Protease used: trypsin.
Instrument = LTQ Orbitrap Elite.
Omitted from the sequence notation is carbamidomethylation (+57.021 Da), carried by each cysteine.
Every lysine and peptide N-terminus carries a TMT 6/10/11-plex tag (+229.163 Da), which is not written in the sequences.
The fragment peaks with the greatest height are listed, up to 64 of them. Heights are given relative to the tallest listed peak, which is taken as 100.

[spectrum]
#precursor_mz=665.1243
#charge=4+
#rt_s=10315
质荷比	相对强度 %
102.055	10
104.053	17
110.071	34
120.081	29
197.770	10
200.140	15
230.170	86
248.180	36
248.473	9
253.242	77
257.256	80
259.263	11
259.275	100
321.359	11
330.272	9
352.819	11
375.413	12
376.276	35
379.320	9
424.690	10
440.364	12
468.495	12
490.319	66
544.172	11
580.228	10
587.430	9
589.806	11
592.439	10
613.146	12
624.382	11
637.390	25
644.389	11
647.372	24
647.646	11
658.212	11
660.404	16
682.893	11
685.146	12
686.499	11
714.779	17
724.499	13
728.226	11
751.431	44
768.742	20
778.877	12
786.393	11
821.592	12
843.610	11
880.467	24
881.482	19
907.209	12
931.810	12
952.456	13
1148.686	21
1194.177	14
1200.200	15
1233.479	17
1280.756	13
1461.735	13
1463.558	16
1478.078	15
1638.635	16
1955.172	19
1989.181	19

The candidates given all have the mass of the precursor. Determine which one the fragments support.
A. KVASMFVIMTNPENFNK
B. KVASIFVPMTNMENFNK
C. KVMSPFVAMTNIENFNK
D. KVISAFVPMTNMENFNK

C

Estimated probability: 0.99
Peaks accounted for:
immonium E	102.055
immonium M	104.053
immonium F	120.081
cleaved tag	230.170
y1	376.276
y2	490.319
b1	587.430
b7++	624.382
y3	637.390
b2	686.499
y4	751.431
y5	880.467
b6	1148.686